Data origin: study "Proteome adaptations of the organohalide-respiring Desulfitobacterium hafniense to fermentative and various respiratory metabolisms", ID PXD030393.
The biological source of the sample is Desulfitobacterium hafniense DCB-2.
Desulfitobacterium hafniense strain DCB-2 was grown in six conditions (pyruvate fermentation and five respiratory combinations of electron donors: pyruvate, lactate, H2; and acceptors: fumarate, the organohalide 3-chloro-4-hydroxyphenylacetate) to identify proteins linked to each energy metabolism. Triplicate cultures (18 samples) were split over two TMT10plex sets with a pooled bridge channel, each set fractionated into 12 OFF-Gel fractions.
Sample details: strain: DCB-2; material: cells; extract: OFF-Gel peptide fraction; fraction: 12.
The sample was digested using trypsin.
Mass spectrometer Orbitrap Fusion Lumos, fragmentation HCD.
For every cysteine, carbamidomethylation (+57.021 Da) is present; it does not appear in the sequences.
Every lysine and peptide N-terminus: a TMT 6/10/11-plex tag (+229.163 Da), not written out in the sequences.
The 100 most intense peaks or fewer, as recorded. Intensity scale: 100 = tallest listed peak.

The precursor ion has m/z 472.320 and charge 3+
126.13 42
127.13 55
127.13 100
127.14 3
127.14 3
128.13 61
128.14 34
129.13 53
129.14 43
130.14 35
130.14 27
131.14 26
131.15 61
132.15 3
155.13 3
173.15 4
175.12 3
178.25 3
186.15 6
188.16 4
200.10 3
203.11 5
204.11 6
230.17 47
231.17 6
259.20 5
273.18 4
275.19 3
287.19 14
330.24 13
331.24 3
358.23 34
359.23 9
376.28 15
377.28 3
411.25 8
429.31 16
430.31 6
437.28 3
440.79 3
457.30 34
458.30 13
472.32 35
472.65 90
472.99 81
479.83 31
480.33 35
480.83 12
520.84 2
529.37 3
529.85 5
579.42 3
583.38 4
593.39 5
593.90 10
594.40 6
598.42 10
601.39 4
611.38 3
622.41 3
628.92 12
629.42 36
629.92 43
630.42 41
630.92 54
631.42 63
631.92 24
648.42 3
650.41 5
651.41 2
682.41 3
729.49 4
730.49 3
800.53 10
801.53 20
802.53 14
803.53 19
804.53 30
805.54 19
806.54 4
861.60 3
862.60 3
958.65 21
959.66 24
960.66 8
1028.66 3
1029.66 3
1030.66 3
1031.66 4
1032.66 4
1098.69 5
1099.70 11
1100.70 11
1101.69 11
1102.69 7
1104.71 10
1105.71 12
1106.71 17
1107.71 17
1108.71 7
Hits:
  GAVPGAKK [almost certain, 99%]
PTMs: only the fixed ones
Formula: C56[13C]12H118N13[15N]3O15
Calculated monoisotopic mass: 1413.9276 Da
Bonds covered: 7 of 7
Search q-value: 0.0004
Neutral mass: 1413.938 Da
Residues whose order the peaks leave open: none
Fragment assignments: tag reporter 126.13, tag reporter 127.13, tag reporter 127.13, tag reporter 127.14, tag reporter 127.14, tag reporter 128.13, tag reporter 128.14, tag reporter 129.13, tag reporter 129.14, tag reporter 130.14, tag reporter 130.14, tag reporter 131.14, tag reporter 131.15, tag reporter iso1 132.15, whole tag 230.17, whole tag iso1 231.17, a1 259.20, b1 287.19, a2 330.24, a2 iso1 331.24, b2 358.23, b2 iso1 359.23, y1 376.28, y1 iso1 377.28, a3 429.31, a3 iso1 430.31, b3 457.30, b3 iso1 458.30, parent^3 472.32, y5^2 479.83, y5^2 iso1 480.33, y5^2 iso2 480.83, y6^2 529.37, a5 583.38, b5 611.38, b6 682.41, y4 861.60, y4 iso1 862.60, y5 958.65, y5 iso1 959.66, y5 iso2 960.66